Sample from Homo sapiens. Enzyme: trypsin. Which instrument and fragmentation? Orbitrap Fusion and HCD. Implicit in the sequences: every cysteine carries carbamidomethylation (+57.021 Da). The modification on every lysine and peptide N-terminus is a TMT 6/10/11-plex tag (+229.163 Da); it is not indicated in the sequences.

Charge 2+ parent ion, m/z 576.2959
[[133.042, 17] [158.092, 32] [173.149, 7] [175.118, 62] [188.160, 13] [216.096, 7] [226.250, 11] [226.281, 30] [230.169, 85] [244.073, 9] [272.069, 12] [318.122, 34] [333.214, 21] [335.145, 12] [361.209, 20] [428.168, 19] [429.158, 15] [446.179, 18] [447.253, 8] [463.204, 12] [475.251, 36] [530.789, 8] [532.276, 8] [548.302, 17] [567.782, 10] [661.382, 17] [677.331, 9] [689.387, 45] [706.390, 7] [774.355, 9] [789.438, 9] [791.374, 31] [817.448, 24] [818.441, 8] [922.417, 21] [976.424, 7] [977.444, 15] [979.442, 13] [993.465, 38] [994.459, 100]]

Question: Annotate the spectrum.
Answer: 175.118 = y1, 335.145 = y2, 463.204 = y3, 677.331 = y5, 791.374 = y6, 361.209 = b1, 475.251 = b2, 689.387 = b4, 817.448 = b5, 158.092 = y1-NH3, 318.122 = y2-NH3, 446.179 = y3-NH3, 774.355 = y6-NH3, 333.214 = a1, 447.253 = a2, 548.302 = a3, 661.382 = a4, 567.782 = p-NH3++, 216.096 = internal-NT, 133.042 = imm. C(cam), 230.169 = intact tag

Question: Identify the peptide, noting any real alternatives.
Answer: MNTIQCR
Conf.: 0.99

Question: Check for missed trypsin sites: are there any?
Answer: No.

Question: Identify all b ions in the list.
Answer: b1, b2, b4 and b5.

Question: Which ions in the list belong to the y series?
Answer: y1, y2, y3, y5 and y6.